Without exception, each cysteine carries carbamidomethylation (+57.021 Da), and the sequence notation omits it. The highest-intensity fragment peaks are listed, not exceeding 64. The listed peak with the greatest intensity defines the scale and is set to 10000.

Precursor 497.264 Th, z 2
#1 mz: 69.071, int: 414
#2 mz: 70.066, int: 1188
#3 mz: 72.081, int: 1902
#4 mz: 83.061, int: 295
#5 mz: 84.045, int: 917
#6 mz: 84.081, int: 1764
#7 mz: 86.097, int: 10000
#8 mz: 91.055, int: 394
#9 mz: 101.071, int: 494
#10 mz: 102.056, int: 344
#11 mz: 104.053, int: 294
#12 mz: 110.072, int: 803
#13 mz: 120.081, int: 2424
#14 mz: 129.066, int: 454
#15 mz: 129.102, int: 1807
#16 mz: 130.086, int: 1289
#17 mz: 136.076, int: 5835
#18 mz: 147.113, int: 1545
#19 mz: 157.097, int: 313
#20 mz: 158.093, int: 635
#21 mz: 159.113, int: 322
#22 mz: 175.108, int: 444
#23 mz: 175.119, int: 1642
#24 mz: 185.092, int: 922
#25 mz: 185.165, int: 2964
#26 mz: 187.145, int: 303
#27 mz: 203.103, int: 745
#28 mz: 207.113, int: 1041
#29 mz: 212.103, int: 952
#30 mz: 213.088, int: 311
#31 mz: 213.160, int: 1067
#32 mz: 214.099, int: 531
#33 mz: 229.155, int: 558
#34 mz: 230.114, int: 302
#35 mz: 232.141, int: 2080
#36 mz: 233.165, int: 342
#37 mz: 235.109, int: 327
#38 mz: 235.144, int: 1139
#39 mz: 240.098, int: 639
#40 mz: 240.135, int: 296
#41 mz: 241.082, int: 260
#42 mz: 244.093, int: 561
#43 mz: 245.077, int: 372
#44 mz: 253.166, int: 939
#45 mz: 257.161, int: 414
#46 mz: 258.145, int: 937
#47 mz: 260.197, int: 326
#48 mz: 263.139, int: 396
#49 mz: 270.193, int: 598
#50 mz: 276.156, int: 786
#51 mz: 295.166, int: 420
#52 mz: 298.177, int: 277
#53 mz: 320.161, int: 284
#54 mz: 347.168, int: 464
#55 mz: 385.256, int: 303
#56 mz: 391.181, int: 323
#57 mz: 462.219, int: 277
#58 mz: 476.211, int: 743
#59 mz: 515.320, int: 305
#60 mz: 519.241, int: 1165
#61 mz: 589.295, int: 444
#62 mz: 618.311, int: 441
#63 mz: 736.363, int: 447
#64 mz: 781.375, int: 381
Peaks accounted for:
147.113,y1 +K
276.156,y2 +E
391.181,y3 +D
462.219,y4 +A
519.241,y5 +G
618.311,y6 +V
781.375,y7 +Y
213.160,b2 +IV
129.102,y1-H2O
130.086,y1-NH3
258.145,y2-H2O
185.165,a2
101.071,internal GA-CO
129.066,internal GA
157.097,internal VG
235.144,internal VY-CO
244.093,internal GAD
245.077,internal DE
263.139,internal VY
320.161,internal YVG
72.081,immonium V
84.045,immonium E-H2O
84.081,immonium K-NH3
86.097,immonium L/I
102.056,immonium E
136.076,immonium Y
Interpretation: IVYVGADEK
Chance of being right: 0.99
Modified residues: none
Calculated monoisotopic mass: 992.5179 Da
Explained intensity: 61%
Bond coverage: 7 of 8

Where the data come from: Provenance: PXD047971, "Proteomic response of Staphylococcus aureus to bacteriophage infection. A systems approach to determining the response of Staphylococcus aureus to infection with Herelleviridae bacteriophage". The sample was taken from Staphylococcus aureus. Digestion: trypsin. Run on Q Exactive HF.